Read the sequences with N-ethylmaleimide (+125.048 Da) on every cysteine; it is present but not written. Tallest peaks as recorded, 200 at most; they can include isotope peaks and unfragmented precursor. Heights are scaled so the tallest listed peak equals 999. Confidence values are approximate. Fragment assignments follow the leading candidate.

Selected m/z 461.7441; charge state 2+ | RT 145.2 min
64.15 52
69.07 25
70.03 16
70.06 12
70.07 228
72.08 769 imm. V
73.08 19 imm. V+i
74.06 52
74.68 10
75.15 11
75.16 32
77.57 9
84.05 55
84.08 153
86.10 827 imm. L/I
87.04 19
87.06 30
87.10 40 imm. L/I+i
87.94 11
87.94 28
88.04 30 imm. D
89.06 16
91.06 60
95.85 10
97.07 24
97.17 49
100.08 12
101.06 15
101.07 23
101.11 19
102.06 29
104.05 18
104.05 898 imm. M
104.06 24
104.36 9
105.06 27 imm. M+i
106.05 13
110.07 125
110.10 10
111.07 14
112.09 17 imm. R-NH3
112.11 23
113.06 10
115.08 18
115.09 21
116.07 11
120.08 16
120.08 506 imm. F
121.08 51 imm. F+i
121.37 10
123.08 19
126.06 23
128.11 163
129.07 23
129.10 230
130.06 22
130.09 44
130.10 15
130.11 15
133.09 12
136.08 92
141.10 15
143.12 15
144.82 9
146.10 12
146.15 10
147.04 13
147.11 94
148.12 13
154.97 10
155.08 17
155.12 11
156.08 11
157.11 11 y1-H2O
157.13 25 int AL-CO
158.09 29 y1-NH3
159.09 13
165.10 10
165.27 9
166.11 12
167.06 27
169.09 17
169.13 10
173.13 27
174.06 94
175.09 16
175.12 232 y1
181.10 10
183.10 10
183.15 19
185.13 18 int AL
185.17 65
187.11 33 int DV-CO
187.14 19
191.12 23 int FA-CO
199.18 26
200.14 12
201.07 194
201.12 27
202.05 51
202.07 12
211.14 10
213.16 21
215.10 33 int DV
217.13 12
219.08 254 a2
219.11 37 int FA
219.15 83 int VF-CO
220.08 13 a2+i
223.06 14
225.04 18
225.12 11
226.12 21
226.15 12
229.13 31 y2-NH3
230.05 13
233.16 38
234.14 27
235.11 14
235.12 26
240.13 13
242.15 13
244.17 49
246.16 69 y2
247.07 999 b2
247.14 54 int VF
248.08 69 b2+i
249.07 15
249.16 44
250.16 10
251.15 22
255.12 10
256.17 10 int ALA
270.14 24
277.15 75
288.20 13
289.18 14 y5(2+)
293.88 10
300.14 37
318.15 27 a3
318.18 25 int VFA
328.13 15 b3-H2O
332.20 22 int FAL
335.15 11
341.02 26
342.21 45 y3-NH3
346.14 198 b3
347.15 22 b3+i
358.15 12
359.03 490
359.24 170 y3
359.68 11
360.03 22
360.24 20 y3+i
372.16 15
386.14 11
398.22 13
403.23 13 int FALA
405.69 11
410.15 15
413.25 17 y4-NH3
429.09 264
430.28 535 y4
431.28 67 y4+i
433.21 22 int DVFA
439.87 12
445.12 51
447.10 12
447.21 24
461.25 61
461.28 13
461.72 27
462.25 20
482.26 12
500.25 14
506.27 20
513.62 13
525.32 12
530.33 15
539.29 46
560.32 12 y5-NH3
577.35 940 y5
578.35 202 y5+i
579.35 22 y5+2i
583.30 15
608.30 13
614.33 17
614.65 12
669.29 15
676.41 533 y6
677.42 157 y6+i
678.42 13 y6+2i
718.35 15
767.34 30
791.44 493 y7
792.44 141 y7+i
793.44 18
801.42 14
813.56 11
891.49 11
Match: MDVFALAR (prob. 0.99)
Mods: none
Chemical formula: C41H67N11O11S
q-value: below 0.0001
Observed mass: 921.474 Da
Order not fixed by the main ion series: none

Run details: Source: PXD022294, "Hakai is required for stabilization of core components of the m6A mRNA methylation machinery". Sample origin: Drosophila melanogaster. Sample details: strain: S2R+; material: cells; genotype: control knockdown (lacZ dsRNA). Proteolytic enzyme: trypsin. The mass spectrometer used was Q Exactive Plus, with HCD as the fragmentation method.